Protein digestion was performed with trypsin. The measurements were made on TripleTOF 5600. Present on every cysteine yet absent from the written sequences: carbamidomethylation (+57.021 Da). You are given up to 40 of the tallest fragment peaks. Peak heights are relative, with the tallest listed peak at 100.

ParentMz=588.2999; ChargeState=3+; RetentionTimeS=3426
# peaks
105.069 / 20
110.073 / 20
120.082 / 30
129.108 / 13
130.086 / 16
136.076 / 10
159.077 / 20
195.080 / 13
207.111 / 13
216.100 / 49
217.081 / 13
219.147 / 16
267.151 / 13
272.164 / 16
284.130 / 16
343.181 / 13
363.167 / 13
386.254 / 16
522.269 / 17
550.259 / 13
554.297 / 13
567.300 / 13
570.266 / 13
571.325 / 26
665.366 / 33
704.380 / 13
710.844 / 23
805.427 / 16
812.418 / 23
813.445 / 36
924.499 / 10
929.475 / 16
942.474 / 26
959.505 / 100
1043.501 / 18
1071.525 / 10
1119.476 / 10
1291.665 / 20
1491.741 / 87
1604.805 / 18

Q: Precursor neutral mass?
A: 1761.878 Da, found by subtracting 1.00728 from the m/z and multiplying the difference by 3.

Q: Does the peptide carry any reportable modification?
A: None to report.

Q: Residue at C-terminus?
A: Lysine, K.

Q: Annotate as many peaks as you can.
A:
m/z 704.380: y6
m/z 805.427: y7
m/z 942.474: y8
m/z 522.269: y9^2
m/z 1291.665: y11
m/z 710.844: y12^2
m/z 1491.741: y13
m/z 1604.805: y14
m/z 159.077: b2
m/z 272.164: b3
m/z 130.086: y1-NH3
m/z 110.073: imm H
m/z 120.082: imm F

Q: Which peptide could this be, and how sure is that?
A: SAIAETFTHTDSELLK (99%)

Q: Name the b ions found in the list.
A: b2 and b3.

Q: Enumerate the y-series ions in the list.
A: y6, y7, y8, y9, y11, y12, y13 and y14.